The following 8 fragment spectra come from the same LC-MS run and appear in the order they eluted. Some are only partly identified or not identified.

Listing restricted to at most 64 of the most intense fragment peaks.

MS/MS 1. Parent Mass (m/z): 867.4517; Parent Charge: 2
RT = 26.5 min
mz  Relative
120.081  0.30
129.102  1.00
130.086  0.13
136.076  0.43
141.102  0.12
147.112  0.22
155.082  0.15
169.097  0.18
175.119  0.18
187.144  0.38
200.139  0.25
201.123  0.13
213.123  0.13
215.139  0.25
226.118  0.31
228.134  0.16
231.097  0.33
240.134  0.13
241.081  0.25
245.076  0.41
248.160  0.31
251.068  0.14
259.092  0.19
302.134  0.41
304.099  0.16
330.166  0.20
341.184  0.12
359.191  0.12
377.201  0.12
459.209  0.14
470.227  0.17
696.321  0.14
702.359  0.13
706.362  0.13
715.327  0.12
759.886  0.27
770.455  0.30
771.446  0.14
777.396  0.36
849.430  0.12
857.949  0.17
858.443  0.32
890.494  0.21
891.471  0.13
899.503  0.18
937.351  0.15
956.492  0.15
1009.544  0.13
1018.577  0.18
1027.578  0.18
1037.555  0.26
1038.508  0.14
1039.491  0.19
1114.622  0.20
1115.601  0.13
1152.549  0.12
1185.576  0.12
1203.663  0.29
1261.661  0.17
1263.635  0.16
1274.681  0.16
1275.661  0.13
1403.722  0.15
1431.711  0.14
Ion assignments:
129.102: y1-H2O
130.086: y1-NH3
147.112: y1
187.144: a2
215.139: b2
248.160: y2
330.166: b3
359.191: y3-H2O
377.201: y3
459.209: b4
702.359: y13^2
706.362: y6
715.327: b7
759.886: y14^2
777.396: y7
857.949: precursor-H2O^2
858.443: precursor-NH3^2
890.494: y8
956.492: b9
1009.544: b10-H2O
1018.577: y9
1203.663: y11
1274.681: y12
1403.722: y13
Suggested sequence: TLDEAGQKIASLEETK at M+1
Reliability: secure, 99%
Calculated monoisotopic mass: 1731.8891 Da
Source protein: Rootletin-like coiled-coil domain-containing protein (pdam_00009995, A0A3M6V0K0)
Neutral mass: 1732.889 Da (M+1 peak)

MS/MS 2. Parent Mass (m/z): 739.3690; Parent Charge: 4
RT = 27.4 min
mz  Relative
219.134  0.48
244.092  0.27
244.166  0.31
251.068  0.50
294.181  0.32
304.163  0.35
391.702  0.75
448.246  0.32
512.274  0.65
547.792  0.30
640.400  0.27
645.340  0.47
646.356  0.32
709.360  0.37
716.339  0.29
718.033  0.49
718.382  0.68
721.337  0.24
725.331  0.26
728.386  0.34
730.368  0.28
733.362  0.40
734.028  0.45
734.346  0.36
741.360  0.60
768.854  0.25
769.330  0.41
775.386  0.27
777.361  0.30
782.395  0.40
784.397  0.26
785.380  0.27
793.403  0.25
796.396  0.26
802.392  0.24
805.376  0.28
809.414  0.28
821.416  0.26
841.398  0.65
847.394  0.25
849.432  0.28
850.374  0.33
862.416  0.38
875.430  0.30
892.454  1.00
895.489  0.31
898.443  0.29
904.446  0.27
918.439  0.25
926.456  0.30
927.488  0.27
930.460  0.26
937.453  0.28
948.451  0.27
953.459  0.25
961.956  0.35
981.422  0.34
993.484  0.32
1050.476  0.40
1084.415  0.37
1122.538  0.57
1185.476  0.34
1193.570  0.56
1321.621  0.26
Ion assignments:
391.702: b7^2
782.395: b7
784.397: y15-H2O^2
793.403: y15^2
875.430: y8-NH3
892.454: y8
993.484: y9
Suggested sequence: NMAHSKLTDQELASLPSHTPTYEAVGR at M+1
Reliability: uncertain, 50%
Neutral mass: 2953.447 Da (M+1 peak)

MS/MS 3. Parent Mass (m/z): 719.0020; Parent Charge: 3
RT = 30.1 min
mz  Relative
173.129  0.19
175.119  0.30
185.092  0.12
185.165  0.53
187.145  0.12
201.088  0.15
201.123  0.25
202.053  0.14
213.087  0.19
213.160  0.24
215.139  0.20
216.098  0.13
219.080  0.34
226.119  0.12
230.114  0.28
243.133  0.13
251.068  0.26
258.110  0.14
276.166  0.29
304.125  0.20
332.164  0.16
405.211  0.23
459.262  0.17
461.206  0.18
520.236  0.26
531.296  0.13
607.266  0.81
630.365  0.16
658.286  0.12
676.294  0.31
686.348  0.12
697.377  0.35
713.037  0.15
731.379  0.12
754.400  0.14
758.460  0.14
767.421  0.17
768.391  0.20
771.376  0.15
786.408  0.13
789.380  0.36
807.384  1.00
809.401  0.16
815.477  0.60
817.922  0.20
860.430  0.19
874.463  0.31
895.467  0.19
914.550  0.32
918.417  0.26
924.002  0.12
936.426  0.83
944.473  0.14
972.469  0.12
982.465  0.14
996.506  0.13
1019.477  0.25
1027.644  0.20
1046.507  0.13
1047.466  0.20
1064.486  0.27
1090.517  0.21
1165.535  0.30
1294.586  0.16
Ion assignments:
173.129: int(SL-CO)
175.119: y1
201.088: int(AE)
201.123: int(SL)
215.139: int(LE-CO)
216.098: int(SQ)
219.080: b2
230.114: int(TQ)
243.133: int(LE)
258.110: int(QE)
276.166: y2
332.164: b3
405.211: y3
461.206: b4
520.236: y4
607.266: y5
658.286: b6-H2O
676.294: b6
771.376: b7-H2O
789.380: b7
807.384: y7
918.417: y8-H2O
936.426: y8
1047.466: y9-NH3
1064.486: y9
1090.517: b10
1165.535: y10
1294.586: y11
Suggested sequence: AM(+15.99)LESQLAETQESLSDETR at M+1
Reliability: secure, 99%
Calculated monoisotopic mass: 2152.9794 Da
Neutral mass: 2153.984 Da (M+1 peak)

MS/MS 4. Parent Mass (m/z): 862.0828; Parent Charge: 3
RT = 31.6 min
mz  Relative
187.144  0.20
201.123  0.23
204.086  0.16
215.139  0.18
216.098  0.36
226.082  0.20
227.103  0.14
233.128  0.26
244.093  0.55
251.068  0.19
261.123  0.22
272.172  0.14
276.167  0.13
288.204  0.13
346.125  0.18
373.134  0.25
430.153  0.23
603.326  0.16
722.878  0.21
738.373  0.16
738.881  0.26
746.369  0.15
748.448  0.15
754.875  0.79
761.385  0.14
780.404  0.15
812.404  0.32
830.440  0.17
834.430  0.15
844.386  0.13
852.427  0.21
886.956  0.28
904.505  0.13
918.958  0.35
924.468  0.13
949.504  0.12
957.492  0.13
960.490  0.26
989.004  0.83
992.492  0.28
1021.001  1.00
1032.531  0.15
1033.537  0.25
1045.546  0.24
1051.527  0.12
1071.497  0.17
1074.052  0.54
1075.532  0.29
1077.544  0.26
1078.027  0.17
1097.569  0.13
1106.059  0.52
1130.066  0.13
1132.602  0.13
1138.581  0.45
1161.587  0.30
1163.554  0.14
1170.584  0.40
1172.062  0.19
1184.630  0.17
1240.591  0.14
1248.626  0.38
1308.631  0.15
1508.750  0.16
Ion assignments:
216.098: a2
226.082: b2-H2O
244.093: b2
373.134: b3
430.153: b4
738.881: y13^2
748.448: y6
780.404: y14-CH4SO^2
812.404: y14^2
886.956: y16-CH4SO^2
918.958: y16^2
949.504: y8
960.490: y17-CH4SO^2
989.004: y18-CH4SO^2
992.492: y17^2
1021.001: y18^2
1045.546: y19-CH4SO^2
1074.052: y20-CH4SO^2
1077.544: y19^2
1106.059: y20^2
1138.581: y21-CH4SO^2
1161.587: y21-H2O^2
1170.584: y21^2
Suggested sequence: NEEGLGFNVM(+15.99)GGREQNSPIYISR at M+1
Reliability: probable, 90%
Calculated monoisotopic mass: 2582.2183 Da
Neutral mass: 2583.227 Da (M+1 peak)

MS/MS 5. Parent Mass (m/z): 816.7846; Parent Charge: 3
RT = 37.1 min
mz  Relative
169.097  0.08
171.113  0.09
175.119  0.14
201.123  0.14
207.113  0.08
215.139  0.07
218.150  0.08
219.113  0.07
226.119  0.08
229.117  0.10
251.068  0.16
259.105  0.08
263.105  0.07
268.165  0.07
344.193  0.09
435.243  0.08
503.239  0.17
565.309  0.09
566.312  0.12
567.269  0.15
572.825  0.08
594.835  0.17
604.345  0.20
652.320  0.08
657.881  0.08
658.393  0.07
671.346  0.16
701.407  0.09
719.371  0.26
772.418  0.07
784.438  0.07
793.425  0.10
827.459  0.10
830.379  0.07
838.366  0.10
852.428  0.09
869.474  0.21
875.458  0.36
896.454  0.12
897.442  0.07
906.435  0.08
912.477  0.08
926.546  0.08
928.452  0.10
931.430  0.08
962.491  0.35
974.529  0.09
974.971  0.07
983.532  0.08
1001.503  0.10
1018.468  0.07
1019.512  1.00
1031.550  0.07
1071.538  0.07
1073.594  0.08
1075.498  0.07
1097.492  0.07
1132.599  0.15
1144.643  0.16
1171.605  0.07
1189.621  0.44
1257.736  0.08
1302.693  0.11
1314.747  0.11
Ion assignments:
171.113: b2
175.119: y1
201.123: int(VE-CO)
219.113: int(FA)
229.117: int(VE)
572.825: b11^2
604.345: y5
657.881: b13^2
719.371: y6
827.459: b8
875.458: y8
926.546: b9
962.491: y9
1001.503: y10-H2O
1019.512: y10
1073.594: b10
1132.599: y11
1144.643: b11
1171.605: y12-H2O
1189.621: y12
1257.736: b12
1302.693: y13
1314.747: b13
Suggested sequence: GIKDKGVEVFALGIGSGVDTSQLR at M+2
Reliability: secure, 99%
Calculated monoisotopic mass: 2445.3227 Da
Neutral mass: 2447.332 Da (M+2 peak)

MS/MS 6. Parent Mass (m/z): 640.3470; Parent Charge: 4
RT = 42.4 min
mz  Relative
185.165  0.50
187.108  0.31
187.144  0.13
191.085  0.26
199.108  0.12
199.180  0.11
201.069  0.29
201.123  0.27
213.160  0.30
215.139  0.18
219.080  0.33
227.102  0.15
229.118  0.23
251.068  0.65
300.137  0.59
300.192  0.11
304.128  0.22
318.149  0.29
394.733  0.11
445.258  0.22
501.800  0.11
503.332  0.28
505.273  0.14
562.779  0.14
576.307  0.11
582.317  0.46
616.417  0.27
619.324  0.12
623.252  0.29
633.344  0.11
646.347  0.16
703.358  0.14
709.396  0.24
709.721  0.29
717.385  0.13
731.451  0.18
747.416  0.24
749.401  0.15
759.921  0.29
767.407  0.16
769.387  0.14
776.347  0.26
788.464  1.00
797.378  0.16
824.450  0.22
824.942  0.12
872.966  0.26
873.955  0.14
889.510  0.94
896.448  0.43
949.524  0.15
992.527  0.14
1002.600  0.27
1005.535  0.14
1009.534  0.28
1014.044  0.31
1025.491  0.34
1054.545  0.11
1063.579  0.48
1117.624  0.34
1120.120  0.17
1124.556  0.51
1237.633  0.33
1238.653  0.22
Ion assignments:
185.165: int(VI-CO)
187.108: int(SV)
187.144: int(LT-CO)
191.085: a2
201.069: b2-H2O
201.123: int(LS)
213.160: int(VI)
215.139: int(LT)
219.080: b2
229.118: int(VE)
300.137: b3-H2O
300.192: int(SVI)
318.149: b3
394.733: y7^2
445.258: y8^2
501.800: y9^2
503.332: y4
616.417: y5
633.344: y17^3
709.396: y19^3
731.451: y6
769.387: b14-NH3^2
788.464: y7
889.510: y8
949.524: y17^2
1002.600: y9
1005.535: y18-NH3^2
1014.044: y18^2
1063.579: y19^2
1117.624: y10
1120.120: y20^2
Suggested sequence: MSVIVEGRPDIELDLTGDLSKLR at M+2
Reliability: secure, 99%
Calculated monoisotopic mass: 2555.3629 Da
Source protein: Rho GDP-dissociation inhibitor 3 (pdam_00000528, A0A3M6TY20)
Neutral mass: 2557.359 Da (M+2 peak)

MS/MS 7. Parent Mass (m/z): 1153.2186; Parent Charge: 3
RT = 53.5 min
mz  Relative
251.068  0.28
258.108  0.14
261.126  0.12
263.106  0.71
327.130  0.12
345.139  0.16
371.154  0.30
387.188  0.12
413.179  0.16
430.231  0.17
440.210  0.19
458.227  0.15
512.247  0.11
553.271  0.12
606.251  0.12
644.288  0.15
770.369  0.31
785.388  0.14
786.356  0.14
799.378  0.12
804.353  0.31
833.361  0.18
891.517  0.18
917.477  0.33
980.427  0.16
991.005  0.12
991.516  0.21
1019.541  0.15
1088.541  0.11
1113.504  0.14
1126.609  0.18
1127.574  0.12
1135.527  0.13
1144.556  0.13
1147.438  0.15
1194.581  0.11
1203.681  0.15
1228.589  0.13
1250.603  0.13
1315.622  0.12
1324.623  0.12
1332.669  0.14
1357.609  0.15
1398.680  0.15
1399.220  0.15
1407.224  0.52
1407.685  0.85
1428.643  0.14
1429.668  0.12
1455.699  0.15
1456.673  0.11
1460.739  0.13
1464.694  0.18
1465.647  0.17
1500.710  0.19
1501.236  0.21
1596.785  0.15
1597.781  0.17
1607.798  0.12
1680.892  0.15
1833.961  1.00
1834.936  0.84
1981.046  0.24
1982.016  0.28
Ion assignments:
258.108: b3
327.130: b4-H2O
345.139: b4
371.154: int(ADPS)
387.188: int(ADSL)
430.231: a5
440.210: b5-H2O
458.227: b5
644.288: b7
891.517: y7
917.477: y15^2
991.005: y16^2
1203.681: y10
1315.622: y21^2
1398.680: y23-H2O^2
1407.685: y23^2
1456.673: y24-NH3^2
1500.710: y25^2
1833.961: y15
1981.046: y16
Suggested sequence: AADSLADPSEYEN(+0.98)LFPEFQEALQAEQFLKR
Reliability: favoured, 75%
Neutral mass: 3456.634 Da

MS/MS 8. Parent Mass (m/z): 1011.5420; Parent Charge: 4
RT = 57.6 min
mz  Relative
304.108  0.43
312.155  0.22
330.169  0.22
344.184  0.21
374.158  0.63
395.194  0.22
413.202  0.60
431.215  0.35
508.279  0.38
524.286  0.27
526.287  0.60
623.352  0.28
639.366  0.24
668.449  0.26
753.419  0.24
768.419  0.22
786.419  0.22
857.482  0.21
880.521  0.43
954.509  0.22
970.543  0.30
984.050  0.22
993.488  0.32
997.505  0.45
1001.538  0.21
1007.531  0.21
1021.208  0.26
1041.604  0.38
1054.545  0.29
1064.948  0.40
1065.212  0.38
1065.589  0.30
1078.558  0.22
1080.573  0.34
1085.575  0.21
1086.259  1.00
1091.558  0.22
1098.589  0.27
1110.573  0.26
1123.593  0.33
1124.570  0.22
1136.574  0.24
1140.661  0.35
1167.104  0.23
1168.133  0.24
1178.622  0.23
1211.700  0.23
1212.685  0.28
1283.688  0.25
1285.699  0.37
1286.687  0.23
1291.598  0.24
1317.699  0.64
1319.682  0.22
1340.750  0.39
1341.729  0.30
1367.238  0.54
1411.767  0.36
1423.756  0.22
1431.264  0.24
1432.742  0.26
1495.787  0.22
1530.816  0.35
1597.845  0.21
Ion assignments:
312.155: int(IES-H2O)
330.169: int(IES)
344.184: b3
413.202: b4-H2O
431.215: b4
524.286: int(PVAQQ)
526.287: b5-H2O
623.352: int(PVAQQV)
639.366: b6-H2O
668.449: y6
768.419: b7-H2O
786.419: b7
880.521: y8
954.509: y26^3
997.505: y18^2
1080.573: y10-H2O
1086.259: y30^3
1098.589: y10
1110.573: y20^2
1167.104: y21^2
1283.688: y12
1285.699: y24-CH4SO^2
1317.699: y24^2
1367.238: y25^2
1431.264: y26^2
1495.787: b14
1530.816: y28^2
Suggested sequence: TIESILEPVAQQVSTLIILHEEAEDGKAM(+15.99)PDLALPVR at M+1
Reliability: probable, 90%
Calculated monoisotopic mass: 4041.1344 Da
Neutral mass: 4042.139 Da (M+1 peak)

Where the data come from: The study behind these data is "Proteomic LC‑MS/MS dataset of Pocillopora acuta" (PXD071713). Organism: Pocillopora acuta. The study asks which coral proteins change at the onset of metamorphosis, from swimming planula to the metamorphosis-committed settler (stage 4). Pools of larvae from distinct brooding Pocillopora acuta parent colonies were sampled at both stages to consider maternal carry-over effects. The protease here was trypsin. Note that the data were acquired on Q Exactive HF with HCD fragmentation.